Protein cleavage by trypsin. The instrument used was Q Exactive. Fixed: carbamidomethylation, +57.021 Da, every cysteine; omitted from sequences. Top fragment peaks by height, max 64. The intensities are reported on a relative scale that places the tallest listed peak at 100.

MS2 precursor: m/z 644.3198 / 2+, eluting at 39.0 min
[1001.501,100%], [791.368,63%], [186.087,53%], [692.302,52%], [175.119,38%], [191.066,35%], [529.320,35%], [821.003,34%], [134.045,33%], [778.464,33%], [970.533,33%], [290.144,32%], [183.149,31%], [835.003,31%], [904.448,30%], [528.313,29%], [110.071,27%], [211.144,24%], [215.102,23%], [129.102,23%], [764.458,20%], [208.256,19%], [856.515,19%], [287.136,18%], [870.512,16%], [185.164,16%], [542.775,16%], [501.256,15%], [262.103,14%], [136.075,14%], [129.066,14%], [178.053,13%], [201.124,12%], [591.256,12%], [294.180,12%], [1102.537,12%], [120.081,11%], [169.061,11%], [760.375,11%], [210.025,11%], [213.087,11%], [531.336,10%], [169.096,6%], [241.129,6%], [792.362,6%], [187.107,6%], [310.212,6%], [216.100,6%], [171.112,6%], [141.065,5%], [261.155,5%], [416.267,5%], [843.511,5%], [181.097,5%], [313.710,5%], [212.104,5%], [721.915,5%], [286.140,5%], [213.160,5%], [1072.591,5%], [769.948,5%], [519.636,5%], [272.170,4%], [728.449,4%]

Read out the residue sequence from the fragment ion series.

Precursor m/z = 644.3198, charge = 2+, neutral mass = 1286.625 Da.

y ladder from the C-terminus, baseline water + proton = 19.018:
y1 175.119: +156.101 = R
y2 290.144: +115.025 = D
y4 591.256: +301.112 = possibly D + W (order not shown)
y5 692.302: +101.046 = T
y6 791.368: +99.066 = V
y7 904.448: +113.080 = L/I
y8 1001.501: +97.053 = P
y9 1102.537: +101.036 = T
Gap from the last y ion to MH+: 185.10 = possibly A + N, or G + Q (order not shown)

With a proton (1.007) as the starting point, the b ladder from the N-terminus reads:
b2 186.087: +185.080 = possibly A + N, or G + Q (order not shown)
b3 287.136: +101.049 = T

Partial sequence: <185.080>TPLVT<301.112>DR. Leu and Ile weigh the same, so both are written L.

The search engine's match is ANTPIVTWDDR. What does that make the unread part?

AN accounts for the 185.080 gap (calc. 185.080).
WD accounts for the 301.112 gap (calc. 301.106).
The peptide's calculated mass is 1286.626 Da.

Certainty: 0.99
Ion assignments:
| m/z | ion |
|---|---|
| 175.119 | y1 |
| 290.144 | y2 |
| 591.256 | y4 |
| 692.302 | y5 |
| 791.368 | y6 |
| 904.448 | y7 |
| 1001.501 | y8 |
| 501.256 | y8^2 |
| 1102.537 | y9 |
| 186.087 | b2 |
| 287.136 | b3 |
| 542.775 | y9-H2O^2 |
| 169.061 | b2-NH3 |
| 310.212 | int(PIV) |